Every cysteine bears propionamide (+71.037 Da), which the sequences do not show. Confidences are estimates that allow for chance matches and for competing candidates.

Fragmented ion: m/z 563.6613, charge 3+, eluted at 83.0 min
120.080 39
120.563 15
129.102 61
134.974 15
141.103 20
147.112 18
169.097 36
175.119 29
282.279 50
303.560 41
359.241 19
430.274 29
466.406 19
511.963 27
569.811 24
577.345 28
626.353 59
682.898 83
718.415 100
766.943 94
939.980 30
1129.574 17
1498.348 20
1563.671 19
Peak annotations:
175.119: y1 +R
359.241: y3 +LA
430.274: y4 +A
577.345: y5 +F
569.811: y10 2+
626.353: y11 2+ +L
682.898: y12 2+ +L
718.415: y13 2+ +A
766.943: y14 2+ +P
129.102: a2
141.103: internal PA-CO
169.097: internal PA
120.080: immonium F
First choice: GVPALLSPELLFALAR plus a sodium ion in place of a proton (+21.982 Da), site not determined 0.90
Species: Bos taurus

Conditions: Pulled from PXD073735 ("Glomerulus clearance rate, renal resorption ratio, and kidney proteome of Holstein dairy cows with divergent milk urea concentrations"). Sampled organism(s): Bos taurus. Protease: trypsin. Instrument for these spectra: Q Exactive HF.